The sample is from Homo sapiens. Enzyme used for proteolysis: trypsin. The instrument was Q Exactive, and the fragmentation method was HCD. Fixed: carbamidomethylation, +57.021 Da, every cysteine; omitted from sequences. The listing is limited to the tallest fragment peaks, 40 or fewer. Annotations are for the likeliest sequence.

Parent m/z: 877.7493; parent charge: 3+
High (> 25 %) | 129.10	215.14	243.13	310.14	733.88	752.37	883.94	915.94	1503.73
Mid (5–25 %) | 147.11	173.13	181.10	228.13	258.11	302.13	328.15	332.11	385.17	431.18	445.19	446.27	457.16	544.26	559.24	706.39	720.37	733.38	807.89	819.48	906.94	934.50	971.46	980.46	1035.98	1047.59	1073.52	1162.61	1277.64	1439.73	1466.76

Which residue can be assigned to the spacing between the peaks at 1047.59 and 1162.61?
The residue matching the gap of 115.02 is aspartate (D), residue mass 115.03.

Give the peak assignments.
y1	147.11
y4	446.27
y6	706.39
y7	819.48
y8	934.50
y9	1047.59
y10	1162.61
y11	1277.64
y13	1503.73
y13^2	752.37
y16^2	915.94
y17^2	980.46
b2	243.13
b4	445.19
b5	544.26
y1-H2O	129.10
y13-CH4SO	1439.73
y13-CH4SO^2	720.37
y14-H2O^2	807.89
y16-CH4SO^2	883.94
y16-H2O^2	906.94
y17-H2O^2	971.46
y18-NH3^2	1035.98
a2	215.14
VQ internal	228.13
QE internal	258.11
SDV internal	302.13
EPT-H2O internal	310.14
EPT internal	328.15
ESD internal	332.11
ESDV internal	431.18
PEDD internal	457.16

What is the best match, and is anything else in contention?
IESDVQEPTEPEDDLDIM[Oxidation]LGNKK
How sure: high
Competing matches: none close

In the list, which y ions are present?
y1, y4, y6, y7, y8, y9, y10, y11, y13, y16 and y17.

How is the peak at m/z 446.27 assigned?
m/z 446.27 represents y4, namely the last 4 residues (GNKK), charge 1+.

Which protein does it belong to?
Eukaryotic translation initiation factor 2 subunit 2 (EIF2S2, P20042), residues 103 to 125.

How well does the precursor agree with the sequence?
Calculated m/z: 877.7496; error: -0.3 ppm.